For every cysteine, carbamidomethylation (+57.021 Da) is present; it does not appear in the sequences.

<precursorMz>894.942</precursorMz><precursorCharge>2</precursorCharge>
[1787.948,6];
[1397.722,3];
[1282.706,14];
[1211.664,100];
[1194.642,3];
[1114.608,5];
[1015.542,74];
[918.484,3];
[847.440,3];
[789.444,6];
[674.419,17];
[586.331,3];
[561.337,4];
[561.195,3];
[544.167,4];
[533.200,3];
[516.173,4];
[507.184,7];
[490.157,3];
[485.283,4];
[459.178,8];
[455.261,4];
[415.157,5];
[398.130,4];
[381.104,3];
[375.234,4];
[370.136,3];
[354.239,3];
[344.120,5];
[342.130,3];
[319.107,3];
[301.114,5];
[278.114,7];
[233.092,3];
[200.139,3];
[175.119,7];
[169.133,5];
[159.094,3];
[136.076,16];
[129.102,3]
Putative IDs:
1. YNNDAPVPEDLSVSIR (very high)
Molecular formula: C77H121N21O28; Monoisotopic mass: 1787.8690 Da; Share of listed intensity explained: 81%; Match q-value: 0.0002; Precursor neutral mass: 1787.869 Da; Order not fixed by the main ion series: Y1-N2, S12-V13, S14-I15
Assigned peaks: [(175.12, "y1"), (375.23, "y3"), (561.34, "y5"), (674.42, "y6"), (789.44, "y7"), (918.48, "y8"), (1015.54, "y9"), (1114.61, "y10"), (1211.66, "y11"), (1282.71, "y12"), (1397.72, "y13"), (278.11, "b2"), (507.18, "b4"), (1194.64, "y11-NH3"), (490.16, "b4-NH3"), (561.20, "b5-NH3"), (301.11, "int. NDA"), (342.13, "int. PED"), (344.12, "int. NND"), (415.16, "int. NNDA"), (136.08, "imm. Y")]

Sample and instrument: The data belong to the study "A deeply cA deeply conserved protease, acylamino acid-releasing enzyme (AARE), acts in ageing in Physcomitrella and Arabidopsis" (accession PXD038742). Sample details: organism: Physcomitrella patens. Proteolysis: trypsin. Source instrument: Q Exactive.